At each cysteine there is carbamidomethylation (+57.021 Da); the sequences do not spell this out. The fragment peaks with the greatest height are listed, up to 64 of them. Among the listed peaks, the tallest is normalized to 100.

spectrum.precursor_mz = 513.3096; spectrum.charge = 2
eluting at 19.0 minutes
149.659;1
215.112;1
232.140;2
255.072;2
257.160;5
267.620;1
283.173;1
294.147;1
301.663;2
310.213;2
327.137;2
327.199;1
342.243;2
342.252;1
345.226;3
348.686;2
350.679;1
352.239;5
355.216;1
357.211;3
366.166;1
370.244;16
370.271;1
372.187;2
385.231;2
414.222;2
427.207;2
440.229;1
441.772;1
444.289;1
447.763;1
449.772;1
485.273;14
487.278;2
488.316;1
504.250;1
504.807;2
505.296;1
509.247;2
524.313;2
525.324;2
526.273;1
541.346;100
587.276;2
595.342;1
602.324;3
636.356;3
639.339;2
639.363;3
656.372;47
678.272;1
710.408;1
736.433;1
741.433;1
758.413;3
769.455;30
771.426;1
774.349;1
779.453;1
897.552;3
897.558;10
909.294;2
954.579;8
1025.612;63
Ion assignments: y5 = 541.346 | prec = 1025.612 | y6 = 656.372 | y7 = 769.455 | b4 = 370.244 | b5 = 485.273 | y9 = 954.579 | b3 = 257.160 | y8 = 897.552 | internal-KLD = 357.211 | y3 = 345.226 | y5-NH3 = 524.313 | y2 = 232.140 | y6-NH3 = 639.339 | y7(2+) = 385.231 | internal-PVI = 310.213 | y2-NH3 = 215.112 | y4 = 444.289 | a4 = 342.252
Putative peptide: AGKLDPVIGR
Match confidence: 0.99
Monoisotopic mass: 1024.6029 Da | Precursor mass error: +1.7 ppm | Intensity explained: 78% | Bond coverage: 8 of 9 | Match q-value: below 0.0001 | Protein match: Chaperone protein ClpB (clpB, Q57B27) | Location: 175-184 | Protein's organism: Brucella abortus | Precursor neutral mass: 1024.605 Da | Residues whose order the peaks leave open: G9-R10

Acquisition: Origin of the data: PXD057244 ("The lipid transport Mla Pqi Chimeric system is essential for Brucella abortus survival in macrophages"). The sample was sourced from Brucella abortus. Experimental condition: material: cell lysate; extract: Strep-tag affinity pull-down of MpcA (MagStrep XT beads). The protease here was trypsin. These spectra were measured on timsTOF Pro.